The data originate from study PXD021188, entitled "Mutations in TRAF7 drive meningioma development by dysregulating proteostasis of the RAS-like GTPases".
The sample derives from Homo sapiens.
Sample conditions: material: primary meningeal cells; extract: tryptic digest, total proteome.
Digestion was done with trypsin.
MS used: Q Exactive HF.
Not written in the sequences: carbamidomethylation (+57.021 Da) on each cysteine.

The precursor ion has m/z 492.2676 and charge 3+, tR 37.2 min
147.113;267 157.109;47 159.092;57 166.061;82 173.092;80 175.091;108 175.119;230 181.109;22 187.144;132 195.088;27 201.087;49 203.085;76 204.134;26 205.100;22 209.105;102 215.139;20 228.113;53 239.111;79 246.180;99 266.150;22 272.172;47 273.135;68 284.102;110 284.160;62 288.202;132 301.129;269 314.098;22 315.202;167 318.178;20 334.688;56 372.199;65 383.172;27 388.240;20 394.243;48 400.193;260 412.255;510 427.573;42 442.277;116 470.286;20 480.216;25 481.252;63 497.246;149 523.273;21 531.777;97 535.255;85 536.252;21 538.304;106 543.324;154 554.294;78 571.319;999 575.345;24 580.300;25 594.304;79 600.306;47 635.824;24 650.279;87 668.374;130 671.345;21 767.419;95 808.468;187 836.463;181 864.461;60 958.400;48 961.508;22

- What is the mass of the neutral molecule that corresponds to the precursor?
  1473.781 Da, calculated as (m/z − 1.00728) × 3.

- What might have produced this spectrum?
  RNEPPPPRNELR
Estimated confidence: secure
Other contenders: -

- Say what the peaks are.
  400.193 (b3+); 175.119 (y1+); 497.246 (b4+); 288.202 (y2+); 538.304 (y9++); 767.419 (y6-NH3+); 594.304 (b5+); 372.199 (a3+); 864.461 (y7-NH3+); 157.109 (y1-H2O+); 383.172 (b3-NH3+); 480.216 (b4-NH3+); 266.150 (y4++)

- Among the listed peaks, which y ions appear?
  y1, y2, y4 and y9.